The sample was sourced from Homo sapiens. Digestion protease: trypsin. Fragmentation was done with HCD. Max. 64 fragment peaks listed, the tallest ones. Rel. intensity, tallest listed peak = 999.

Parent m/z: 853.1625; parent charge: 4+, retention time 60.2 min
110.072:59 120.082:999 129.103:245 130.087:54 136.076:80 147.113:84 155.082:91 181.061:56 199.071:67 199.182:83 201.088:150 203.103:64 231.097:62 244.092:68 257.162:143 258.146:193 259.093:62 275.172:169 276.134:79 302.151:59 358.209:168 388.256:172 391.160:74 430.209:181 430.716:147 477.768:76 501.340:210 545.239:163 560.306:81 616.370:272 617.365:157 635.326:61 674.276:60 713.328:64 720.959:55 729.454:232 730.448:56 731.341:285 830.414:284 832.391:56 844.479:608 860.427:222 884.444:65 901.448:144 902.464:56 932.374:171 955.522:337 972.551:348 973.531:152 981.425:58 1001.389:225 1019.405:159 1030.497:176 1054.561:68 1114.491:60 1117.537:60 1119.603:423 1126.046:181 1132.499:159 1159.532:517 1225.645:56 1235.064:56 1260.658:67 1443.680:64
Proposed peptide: MKEDQVVAEEPGFQDEEESLFQDIDLLQK (confidence 0.99)
Elemental formula: C148H229N35O55S
Error: +8.5 ppm
Protein match: Meiotic recombination protein DMC1/LIM15 homolog (DMC1, Q14565)
Residues: 1-29
Protein's organism: Homo sapiens
Order not fixed by the main ion series: M1-V6, P11-E17, E18-L20, F21-Q22
Explained peaks:
mz,ion
120.082,imm. F
129.103,y(1)-H2O
130.087,y(1)-NH3
147.113,y(1)
155.082,int(PG)
201.088,int(AE)
231.097,int(EE-CO)
244.092,int(DQ)
257.162,y(2)-H2O
258.146,y(2)-NH3
259.093,int(EE)
275.172,y(2)
276.134,int(FQ)
302.151,int(PGF)
388.256,y(3)
391.160,int(FQD)
430.209,int(PGFQ)
477.768,y(8)-H2O 2+
501.340,y(4)
545.239,int(PGFQD)
560.306,y(9) 2+
616.370,y(5)
674.276,int(PGFQDE)
713.328,b(6)-H2O
729.454,y(6)
731.341,b(6)
830.414,b(7)
844.479,y(7)
901.448,b(8)
981.425,b(17) 2+
1030.497,b(9)
1117.537,y(19)-NH3 2+
1119.603,y(9)
1126.046,y(19) 2+
1159.532,b(10)